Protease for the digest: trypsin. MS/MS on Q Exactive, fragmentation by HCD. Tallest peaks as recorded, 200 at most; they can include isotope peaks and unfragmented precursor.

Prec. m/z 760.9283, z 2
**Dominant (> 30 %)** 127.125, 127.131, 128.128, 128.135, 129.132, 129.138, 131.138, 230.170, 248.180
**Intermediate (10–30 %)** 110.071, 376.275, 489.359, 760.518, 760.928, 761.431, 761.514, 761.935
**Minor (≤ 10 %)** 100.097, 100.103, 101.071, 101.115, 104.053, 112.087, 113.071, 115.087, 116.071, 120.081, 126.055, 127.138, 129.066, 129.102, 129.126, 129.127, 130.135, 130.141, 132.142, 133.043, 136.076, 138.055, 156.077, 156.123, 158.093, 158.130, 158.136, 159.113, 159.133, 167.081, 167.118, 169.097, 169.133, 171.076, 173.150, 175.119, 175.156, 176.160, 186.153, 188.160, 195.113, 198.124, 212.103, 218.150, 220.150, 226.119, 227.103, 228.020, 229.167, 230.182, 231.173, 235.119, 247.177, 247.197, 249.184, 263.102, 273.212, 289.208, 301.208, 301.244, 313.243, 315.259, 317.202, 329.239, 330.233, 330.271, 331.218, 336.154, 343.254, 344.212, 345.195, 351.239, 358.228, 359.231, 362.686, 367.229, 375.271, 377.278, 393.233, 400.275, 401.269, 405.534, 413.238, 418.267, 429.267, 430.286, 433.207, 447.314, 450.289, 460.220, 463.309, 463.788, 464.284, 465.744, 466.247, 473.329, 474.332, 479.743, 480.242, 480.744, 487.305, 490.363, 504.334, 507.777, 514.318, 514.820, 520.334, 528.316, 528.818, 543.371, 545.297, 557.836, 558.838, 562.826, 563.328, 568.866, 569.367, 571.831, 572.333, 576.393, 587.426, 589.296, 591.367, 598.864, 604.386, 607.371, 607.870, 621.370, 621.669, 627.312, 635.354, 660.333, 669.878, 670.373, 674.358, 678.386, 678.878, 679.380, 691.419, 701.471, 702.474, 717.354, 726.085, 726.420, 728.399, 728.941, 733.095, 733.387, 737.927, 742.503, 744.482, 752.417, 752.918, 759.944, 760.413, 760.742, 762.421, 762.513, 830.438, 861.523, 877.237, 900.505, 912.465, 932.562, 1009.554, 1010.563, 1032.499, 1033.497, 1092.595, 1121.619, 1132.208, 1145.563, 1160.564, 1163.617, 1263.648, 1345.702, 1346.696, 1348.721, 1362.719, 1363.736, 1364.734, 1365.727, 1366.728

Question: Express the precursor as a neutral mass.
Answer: First m/z − 1.00728, then × 2: 1519.842 Da.

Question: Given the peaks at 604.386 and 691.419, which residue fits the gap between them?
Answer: The residue matching the gap of 87.033 is serine (S), residue mass 87.032.

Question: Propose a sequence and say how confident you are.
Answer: (tmt)-QAC(cam)AGLSDIK(tmt)
P(correct): 99%

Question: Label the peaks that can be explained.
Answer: 101.07 imm Q, 127.13 tag reporter, 127.13 tag reporter, 127.14 tag reporter, 128.13 tag reporter, 128.14 tag reporter, 129.13 tag reporter, 129.13 tag reporter, 129.13 tag reporter, 129.14 tag reporter, 130.14 tag reporter, 130.14 tag reporter, 131.14 tag reporter, 132.14 tag reporter isotope, 133.04 imm C(cam), 230.17 intact tag, 231.17 intact tag isotope, 330.23 a1, 358.23 b1, 359.23 b1 isotope, 376.28 y1, 377.28 y1 isotope, 401.27 a2, 429.27 b2, 489.36 y2, 490.36 y2 isotope, 589.30 b3, 604.39 y3, 660.33 b4, 691.42 y4, 717.35 b5, 752.42 precursor-17(2+), 752.92 precursor-17(2+) isotope, 760.93 precursor(2+), 761.43 precursor(2+) isotope, 761.94 precursor(2+) 2nd isotope, 830.44 b6, 861.52 y6, 932.56 y7, 1032.50 b8, 1033.50 b8 isotope, 1092.60 y8

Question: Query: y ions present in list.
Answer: y1, y2, y3, y4, y6, y7 and y8.

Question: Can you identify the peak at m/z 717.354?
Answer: m/z 717.354 represents b5, namely the first 5 residues (QACAG), charge 1+.

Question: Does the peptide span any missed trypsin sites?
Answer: No missed sites.

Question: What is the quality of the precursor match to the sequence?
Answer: The expected m/z is 760.9290, making the error -0.9 ppm.